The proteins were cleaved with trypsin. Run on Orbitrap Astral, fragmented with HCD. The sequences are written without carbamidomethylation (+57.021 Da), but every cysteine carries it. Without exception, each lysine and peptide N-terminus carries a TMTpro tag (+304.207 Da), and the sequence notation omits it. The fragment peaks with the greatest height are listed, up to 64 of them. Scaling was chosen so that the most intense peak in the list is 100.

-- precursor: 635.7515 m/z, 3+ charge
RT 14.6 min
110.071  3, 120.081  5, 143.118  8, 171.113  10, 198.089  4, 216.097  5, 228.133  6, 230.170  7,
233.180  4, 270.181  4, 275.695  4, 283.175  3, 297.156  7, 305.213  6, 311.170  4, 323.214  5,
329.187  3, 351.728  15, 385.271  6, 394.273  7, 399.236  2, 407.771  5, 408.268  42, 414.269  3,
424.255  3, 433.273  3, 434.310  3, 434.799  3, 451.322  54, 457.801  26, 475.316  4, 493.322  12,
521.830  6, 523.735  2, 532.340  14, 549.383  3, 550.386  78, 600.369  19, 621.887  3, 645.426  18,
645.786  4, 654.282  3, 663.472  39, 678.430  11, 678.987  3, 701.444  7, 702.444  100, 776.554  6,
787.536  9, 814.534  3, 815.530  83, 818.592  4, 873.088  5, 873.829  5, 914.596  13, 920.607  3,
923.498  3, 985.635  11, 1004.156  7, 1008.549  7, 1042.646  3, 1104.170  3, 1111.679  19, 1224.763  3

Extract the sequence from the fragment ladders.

The precursor m/z of 635.7515 at charge 3+ translates to a neutral mass of 1904.233 Da.

y series (read from the C-terminus; start 19.018, water plus a proton):
y1 451.322: +432.304 = K(+304.21)
y2 550.386: +99.064 = V
y3 663.472: +113.086 = L/I
y4 776.554: +113.082 = L/I
y6 920.607: +144.053 = perhaps G + S (order unknown)
From the last y ion up to MH+: 984.63 = a gap (residues unknown)

b-ion series, N-terminus onward, starting at 1.007 (a proton):
b2 475.316: +474.309 = perhaps A + V, or G + L/I, after taking off the terminal +304.21 (order unknown)
b3 532.340: +57.024 = G
b4 645.426: +113.086 = L/I
b5 702.444: +57.018 = G
b6 815.530: +113.086 = L/I
b7 914.596: +99.066 = V
b8 985.635: +71.039 = A
b9 1042.646: +57.011 = G

Across the two ladders, b 1042.646 to the complement of y 776.554: 87.05 = S

Result: [474.309 Da]GLGLVAGSLLVK, incomplete where a mass is shown. I and L are not distinguished.

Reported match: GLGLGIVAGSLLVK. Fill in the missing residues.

474.309 Da is [+304.2071]-GL, whose residues add up to 474.313.
Calculated mass 1904.232 Da; observed 1904.233 Da.

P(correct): 0.99
Matched peaks:
702.444 → b_5
815.530 → b_6
550.386 → y_2
451.322 → y_1
663.472 → y_3
1111.679 → b_10-H2O
645.426 → b_4
532.340 → b_3
914.596 → b_7
985.635 → b_8
171.113 → internal LG
787.536 → a_6
143.118 → internal LG-CO
305.213 → intact tag
228.133 → internal GLG
776.554 → y_4
216.097 → internal AGS
275.695 → y_2²⁺
198.089 → internal AGS-H2O
270.181 → internal GIV
475.316 → b_2
920.607 → y_6
1224.763 → b_11-H2O
1042.646 → b_9